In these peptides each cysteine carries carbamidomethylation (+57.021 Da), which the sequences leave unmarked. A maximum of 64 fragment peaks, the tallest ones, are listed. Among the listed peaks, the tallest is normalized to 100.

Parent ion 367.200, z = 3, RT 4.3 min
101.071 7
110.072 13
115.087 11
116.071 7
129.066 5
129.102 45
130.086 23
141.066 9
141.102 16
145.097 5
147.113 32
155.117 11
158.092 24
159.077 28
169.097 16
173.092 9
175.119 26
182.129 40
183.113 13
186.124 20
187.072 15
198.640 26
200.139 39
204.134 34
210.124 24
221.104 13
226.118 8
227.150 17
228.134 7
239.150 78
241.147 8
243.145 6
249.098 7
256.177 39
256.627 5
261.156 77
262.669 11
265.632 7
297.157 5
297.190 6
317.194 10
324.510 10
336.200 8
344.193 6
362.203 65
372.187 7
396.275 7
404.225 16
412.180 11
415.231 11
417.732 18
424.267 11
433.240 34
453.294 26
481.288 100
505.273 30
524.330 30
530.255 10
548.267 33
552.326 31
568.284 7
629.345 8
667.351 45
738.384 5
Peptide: VRPAGADATGGK [0.99]
Monoisotopic mass: 1098.5782 Da
Explained intensity: 69%
Cleavages seen: 9 of 11
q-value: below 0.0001
Protein's organism: Chlamydomonas reinhardtii
Precursor neutral mass: 1098.578 Da
Peak annotations:
ion	m/z
b5	481.288
b2-NH3	239.150
y3	261.156
y4	362.203
y1-H2O	129.102
b7	667.351
b2	256.177
y5	433.240
y2	204.134
y6	548.267
y1	147.113
b6	552.326
a6	524.330
TG internal	159.077
a5	453.294
y1-NH3	130.086
y2-H2O	186.124
PA internal	169.097
PA-CO internal	141.102
AD internal	187.072
y5-H2O	415.231
b4	424.267
PAGAD internal	412.180
y6-H2O	530.255
y4-NH3²⁺	173.092
TG-H2O internal	141.066
b5²⁺	241.147
PAG internal	226.118
b3-NH3	336.200
AG-CO internal	101.071
y6-H2O²⁺	265.632
y4-H2O	344.193
y3-H2O	243.145
PAGA internal	297.157
AG internal	129.066
b8	738.384

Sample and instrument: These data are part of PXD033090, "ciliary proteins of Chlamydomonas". The sample was prepared from Chlamydomonas reinhardtii. Sample conditions: strain: 21gr (CC-1690, mt+); genotype: wild type; material: cilia. Proteins were subjected to digestion with trypsin. MS/MS on Q Exactive HF, fragmentation by HCD.